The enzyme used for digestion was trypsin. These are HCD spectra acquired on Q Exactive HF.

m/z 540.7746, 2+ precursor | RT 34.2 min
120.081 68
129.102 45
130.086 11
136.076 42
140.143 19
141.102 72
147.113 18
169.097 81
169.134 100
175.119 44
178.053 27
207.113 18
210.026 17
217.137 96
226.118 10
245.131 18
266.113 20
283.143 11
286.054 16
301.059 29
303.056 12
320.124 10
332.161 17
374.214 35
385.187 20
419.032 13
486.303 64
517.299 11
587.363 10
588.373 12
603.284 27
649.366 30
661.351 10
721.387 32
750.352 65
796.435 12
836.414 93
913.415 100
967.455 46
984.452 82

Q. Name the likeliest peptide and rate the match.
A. IMDGFEQLK
Match confidence: very high

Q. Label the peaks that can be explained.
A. 147.113 -> y1; 517.299 -> y4; 721.387 -> y6; 836.414 -> y7; 967.455 -> y8; 245.131 -> b2; 129.102 -> y1-H2O; 130.086 -> y1-NH3; 217.137 -> a2; 332.161 -> a3; 320.124 -> int DGF; 120.081 -> immonium F

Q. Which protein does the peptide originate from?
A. NACHT, LRR and PYD domains-containing protein 9 (NLRP9, Q7RTR0), residues 226 to 234.

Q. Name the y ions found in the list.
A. y1, y4, y6, y7 and y8.

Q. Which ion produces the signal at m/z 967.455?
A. The annotation at m/z 967.455 is y8, which stands for the last 8 residues (MDGFEQLK), charge 1+.

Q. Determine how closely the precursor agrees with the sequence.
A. Theoretical m/z = 540.7733, thus error = +2.3 ppm.